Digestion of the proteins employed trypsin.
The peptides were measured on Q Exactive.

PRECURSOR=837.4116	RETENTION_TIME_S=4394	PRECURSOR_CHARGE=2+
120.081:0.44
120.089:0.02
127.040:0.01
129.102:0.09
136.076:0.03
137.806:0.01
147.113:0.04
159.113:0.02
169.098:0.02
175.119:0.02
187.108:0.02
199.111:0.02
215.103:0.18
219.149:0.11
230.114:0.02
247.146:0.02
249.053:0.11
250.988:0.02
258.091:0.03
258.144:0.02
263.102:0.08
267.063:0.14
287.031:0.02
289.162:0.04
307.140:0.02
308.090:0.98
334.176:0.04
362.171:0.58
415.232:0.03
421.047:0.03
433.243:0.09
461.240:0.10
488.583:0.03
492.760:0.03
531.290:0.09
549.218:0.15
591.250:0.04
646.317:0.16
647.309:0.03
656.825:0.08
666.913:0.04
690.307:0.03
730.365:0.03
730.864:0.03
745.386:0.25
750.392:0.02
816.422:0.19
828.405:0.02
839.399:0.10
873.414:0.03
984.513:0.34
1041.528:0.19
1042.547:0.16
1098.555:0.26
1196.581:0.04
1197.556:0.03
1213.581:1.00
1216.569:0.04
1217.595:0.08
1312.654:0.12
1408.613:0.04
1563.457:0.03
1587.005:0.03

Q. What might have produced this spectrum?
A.
#1 VDFVN[Deamidated]GGPAAVDEINR (very strong, 99%)

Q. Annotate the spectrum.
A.
| m/z | ion |
|---|---|
| 175.12 | y1 |
| 289.16 | y2 |
| 531.29 | y4 |
| 646.32 | y5 |
| 745.39 | y6 |
| 816.42 | y7 |
| 984.51 | y9 |
| 492.76 | y9²⁺ |
| 1041.53 | y10 |
| 1098.56 | y11 |
| 1213.58 | y12 |
| 1312.65 | y13 |
| 656.83 | y13²⁺ |
| 730.37 | y14²⁺ |
| 215.10 | b2 |
| 362.17 | b3 |
| 461.24 | b4 |
| 690.31 | b7 |
| 187.11 | a2 |
| 334.18 | a3 |
| 433.24 | a4 |
| 828.41 | parent-H2O²⁺ |
| 169.10 | int PA |
| 219.15 | int FV-CO |
| 247.15 | int FV |
| 263.10 | int DF |
| 120.08 | Imm-F |
| 730.86 | y14²⁺ isotope |

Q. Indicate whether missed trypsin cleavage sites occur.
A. Zero missed sites.